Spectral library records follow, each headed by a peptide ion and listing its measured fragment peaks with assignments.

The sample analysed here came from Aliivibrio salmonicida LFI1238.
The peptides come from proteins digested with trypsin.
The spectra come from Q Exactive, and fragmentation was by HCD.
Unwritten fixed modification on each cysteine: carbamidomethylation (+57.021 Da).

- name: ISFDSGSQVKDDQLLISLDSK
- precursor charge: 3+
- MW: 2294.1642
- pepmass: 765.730
ProductMz  RelativeIntensity  Ion
171.113  125
173.129  586  a2
175.119  56
183.113  197  b2-H2O
183.149  71
199.108  116
199.181  86  internal-LL-CO
200.139  155  internal-QV-CO
201.123  609  b2
203.066  83  internal-DS
207.113  298  internal-SF-CO
211.108  74
216.098  132  internal-SQ
216.134  126  y2-H2O
217.097  76  internal-SF-H2O
227.176  74  internal-LL
228.134  243  internal-QV
234.145  820  y2
235.108  168  internal-SF
244.093  136  internal-DQ
263.103  135  internal-FD
273.119  61  internal-GSQ
313.151  61
316.150  97  internal-SLD
330.182  108  b3-H2O
349.172  375  y3
350.135  193  internal-SFD
357.177  131  internal-DQL
391.161  58
459.221  101
462.256  190  y4
463.219  61  b4
531.278  68  y5-H2O
549.288  999  y5
600.299  98
638.848  105
662.372  551  y6
687.879  56  y12²⁺
713.382  92
775.456  392  y7
826.469  83
863.499  187
873.469  96  y16²⁺
873.970  122  y16²⁺ iso1
888.541  116  y8
916.984  301  y17²⁺
974.498  239  y18²⁺
1016.600  73  y9
1048.032  300  y19²⁺
1054.567  85
1078.590  83
1082.543  59  y20-H2O²⁺
1083.042  88  y20-NH3²⁺
1091.549  399  y20²⁺
1131.627  93  y10
1139.662  58
1167.653  103
1168.639  78
1179.641  73
1246.653  176  y11
1276.693  160
1374.749  220  y12
1407.636  73  b13
1473.816  85  y13
$$$$
Confidence: firm, 99%

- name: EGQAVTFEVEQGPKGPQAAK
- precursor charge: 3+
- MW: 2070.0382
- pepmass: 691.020
ProductMz  RelativeIntensity  Ion
143.118  50  internal-AV-CO
147.113  117  y1
169.061  152  b2-H2O
171.113  56  internal-AV
173.128  39
175.119  35
183.113  36
186.087  208  internal-GQ
201.123  94  y2-NH3
218.150  135  y2
221.128  228  internal-TF-CO
226.155  56  internal-PK
229.118  45  internal-EV
240.098  36
249.123  219  internal-TF
254.150  39
257.124  51  internal-GQA
269.124  48
272.160  37  y3-NH3
277.118  121  internal-FE
280.093  42
283.176  32  internal-GPK
289.187  96  y3
297.119  999  b3-H2O
315.130  216  b3
323.135  98
340.164  36
351.130  56
368.156  389  b4-H2O
376.186  37  internal-FEV
378.166  184  internal-TFE
386.167  125  b4
422.203  41
439.230  46
440.211  45
467.226  34  b5-H2O
477.234  87  internal-VTFE
482.271  32
482.765  46  y10-NH3²⁺
491.279  34  y10²⁺
514.298  67  y5
555.799  45  y11²⁺
568.271  35  b6-H2O
571.320  162  y6
605.333  131  y12²⁺
636.346  51
650.363  33
660.849  41  y13-H2O²⁺
669.854  137  y13²⁺
707.383  48
743.388  171  y14²⁺
785.404  42  y15-NH3²⁺
793.911  407  y15²⁺
796.467  122  y8
843.447  136  y16²⁺
853.489  245  y9
878.964  101  y17²⁺
964.525  99  y10-NH3
981.548  51  y10
1092.578  33  y11-H2O
1110.591  173  y11
1209.660  93  y12
1338.702  34  y13
1339.700  44  y13 iso1
$$$$
Confidence: firm, 99%

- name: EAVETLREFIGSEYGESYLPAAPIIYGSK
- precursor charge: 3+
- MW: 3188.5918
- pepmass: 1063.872
ProductMz  RelativeIntensity  Ion
221.092  47  internal-YG
223.108  52  internal-SY-CO
227.175  33  internal-II
228.134  44
229.118  38  internal-VE
240.134  157  internal-PAA
242.150  33
251.103  38  internal-SY
254.150  36
256.093  95  internal-GSE-H2O
274.103  66  internal-GSE
282.181  48  internal-LPA
291.166  77  y3
300.155  47  b3
324.228  98  internal-PII
337.187  34  internal-PAAP
341.181  35
350.134  81  internal-EYG
353.218  35  internal-LPAA
369.177  37
419.156  75
422.276  40
437.167  60  internal-GSEY
450.271  106  internal-PAAPI
454.230  206  y4
459.256  314
483.183  34
487.291  37  internal-PIIY
508.793  129  y10²⁺
535.361  45
559.320  47
563.355  101  internal-PAAPII
567.314  142  y5
572.342  34
596.268  65
726.419  65
777.450  365  y7
799.432  54  b7
848.488  124  y8
919.527  68  y9
928.474  56  b8
1016.578  999  y10
1035.511  275
1047.548  49  a9
1057.533  38  b9-H2O
1075.541  174  b9
1129.663  161  y11
1148.598  40
1160.633  98  a10
1170.617  53  b10-H2O
1188.626  328  b10
1245.650  65  b11
1249.643  52
1283.722  42
1292.740  43
1293.737  49
1320.683  41
1332.678  79  b12
1379.759  43  y13
1433.748  56
1443.710  41  b13-H2O
1461.723  156  b13
1624.787  50  b14
1625.790  58  b14 iso1
$$$$
Confidence: firm, 99%

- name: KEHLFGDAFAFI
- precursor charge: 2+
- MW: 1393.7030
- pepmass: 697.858
ProductMz  RelativeIntensity  Ion
101.071  33
102.055  25  imm. E
103.055  32
110.071  66  imm. H
120.081  999  imm. F
129.102  83
130.065  17
130.086  17
132.102  56  y1
136.076  65
143.118  19
147.113  25
157.133  13
159.092  21
169.133  16
171.113  16
173.128  20
175.119  32
183.113  14
183.149  17
185.165  11
191.118  106  internal-AF-CO
197.128  18
199.108  11
201.087  13
212.066  12
213.087  15
215.139  12
219.113  84  internal-AF
223.155  17  internal-HL-CO
226.118  13
227.102  22
228.134  17
229.118  12
233.164  42
240.134  18  b2-H2O
244.092  26  internal-GDA
251.150  31  internal-HL
258.144  19  b2
269.088  14
279.170  171  y2
290.149  11  internal-AFA
320.124  16  internal-FGD
376.150  11
391.161  16  internal-FGDA
395.204  12  b3
414.205  15  b7²⁺
449.724  44  b8²⁺
488.242  12
500.748  24
508.287  19  b4
509.261  34
523.258  41  b9²⁺
544.780  16
558.777  31  b10²⁺
628.318  13
655.355  13  b5
692.317  15
827.401  12  b7
898.441  50  b8
969.479  22
1045.509  36  b9
1088.555  12  a10
1116.547  69  b10
$$$$
Confidence: firm, 99%

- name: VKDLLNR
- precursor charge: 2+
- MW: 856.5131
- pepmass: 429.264
ProductMz  RelativeIntensity  Ion
70.066  210
72.081  324  imm. V
73.047  14
84.045  29
84.081  253  imm. K-NH3
86.097  319  imm. L/I
91.058  27
92.174  45
98.985  165
101.108  10  imm. K
102.055  30
110.072  81
112.087  14  imm. R-NH3
120.081  48
129.097  11
129.102  999
130.086  53
141.102  33
147.113  85
158.093  12  y1-NH3
167.056  14
169.097  42
171.113  11
173.129  14
175.119  71  y1
183.113  92
183.149  12
185.165  64
200.140  10
201.123  176
208.953  77
211.108  13
228.170  36  b2
229.118  32
240.134  57
258.145  14
275.172  10
312.134  13
314.195  150
341.018  11
353.219  14
355.070  32
359.028  69
371.215  49  y6-NH3²⁺
379.730  99  y6²⁺
402.245  28  y3
411.849  28
459.291  13
515.330  63  y4
530.330  25
535.325  11
535.829  47
536.323  11
544.825  47
585.368  19
627.382  36
630.357  163  y5
$$$$
Confidence: firm, 98%

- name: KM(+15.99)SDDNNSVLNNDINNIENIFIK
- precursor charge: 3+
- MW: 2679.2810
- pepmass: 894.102
ProductMz  RelativeIntensity  Ion
184.072  169
187.144  261
200.139  236  internal-LN-CO
201.123  155
211.144  171
212.066  223
215.139  145
228.134  500  internal-LN
229.093  494  internal-NN
230.077  178  internal-DN
233.165  240  internal-IF-CO
244.093  134  internal-EN
260.197  381  y2
261.160  165  internal-IF
325.150  202
327.094  178
339.167  135  internal-NIE-H2O
342.177  244  internal-LNN
343.162  172  internal-NDI
344.120  512  internal-DNN
357.177  324  internal-NIE
407.265  988  y3
423.151  219
432.256  127
437.155  259
440.178  227
445.669  546  b8-H2O²⁺
454.674  285  b8²⁺
457.204  478  internal-LNND
471.219  120  internal-NNIE
478.196  152  b4
481.700  153
520.350  254  y4
634.392  391  y5
681.314  125
698.348  140
707.265  223  b6
743.874  311
744.375  355
763.435  756  y6
821.308  310  b7
844.338  142  b8-CH4SO
876.518  379  y7
890.329  339  b8-H2O
908.339  347  b8
913.497  118
943.412  317  b9-CH4SO
989.404  176  b9-H2O
990.390  240  b9-NH3
990.561  414  y8
1007.410  821  b9
1034.001  188
1034.503  308
1056.495  192  b10-CH4SO
1087.580  174  y9-NH3
1104.604  999  y9
1120.494  406  b10
1120.679  205
1212.609  135
1217.692  282  y10
1234.574  142
1276.611  163  y22²⁺
1332.720  181  y11
1560.809  159  y13
$$$$
Confidence: firm, 99%